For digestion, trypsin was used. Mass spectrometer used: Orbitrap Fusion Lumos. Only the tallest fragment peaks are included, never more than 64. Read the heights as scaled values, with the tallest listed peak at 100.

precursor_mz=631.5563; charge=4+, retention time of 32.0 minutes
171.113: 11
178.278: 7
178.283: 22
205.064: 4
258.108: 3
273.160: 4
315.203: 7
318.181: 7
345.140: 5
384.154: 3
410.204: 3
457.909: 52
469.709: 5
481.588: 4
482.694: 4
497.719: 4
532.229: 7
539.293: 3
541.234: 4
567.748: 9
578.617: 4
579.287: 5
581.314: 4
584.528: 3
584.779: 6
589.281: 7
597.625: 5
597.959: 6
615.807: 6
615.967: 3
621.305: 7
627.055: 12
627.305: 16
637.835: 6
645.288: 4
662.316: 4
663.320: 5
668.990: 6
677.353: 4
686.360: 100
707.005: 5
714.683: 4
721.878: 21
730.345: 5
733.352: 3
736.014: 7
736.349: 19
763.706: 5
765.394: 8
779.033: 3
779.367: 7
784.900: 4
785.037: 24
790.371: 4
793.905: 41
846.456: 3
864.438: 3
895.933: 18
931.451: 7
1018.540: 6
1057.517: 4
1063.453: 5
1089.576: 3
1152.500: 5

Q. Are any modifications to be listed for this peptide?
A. Yes, report oxidation on M9.

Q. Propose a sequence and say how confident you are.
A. GLFTNEAGM(ox)GSAPNAAATAHVSHPAK, 0.99

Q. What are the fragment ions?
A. b2 = 171.113 | int. GM(ox) = 205.064 | int. EAG = 258.108 | y3 = 315.203 | b3 = 318.181 | int. TNE = 345.140 | y14+++ = 457.909 | y15+++ = 481.588 | y5 = 539.293 | y18+++ = 578.617 | y19+++ = 597.625 | y19+++ isotope = 597.959 | y20+++ = 621.305 | parent-H2O++++ = 627.055 | parent-NH3++++ = 627.305 | y13++ = 637.835 | b6-NH3 = 645.288 | b6 = 662.316 | y14-H2O++ = 677.353 | y14++ = 686.360 | y15++ = 721.878 | b7 = 733.352 | y23+++ = 736.014 | y16++ = 765.394 | y17-H2O++ = 784.900 | y24+++ = 785.037 | b8 = 790.371 | y17++ = 793.905 | y8 = 846.456 | y19++ = 895.933 | y20++ = 931.451 | y10 = 1018.540 | b11-H2O = 1063.453 | y11 = 1089.576 | b12 = 1152.500

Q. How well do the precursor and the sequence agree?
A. The deviation from the calculated m/z of 631.5566 is -0.4 ppm.

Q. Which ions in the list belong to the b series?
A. b2, b3, b6, b7, b8 and b12.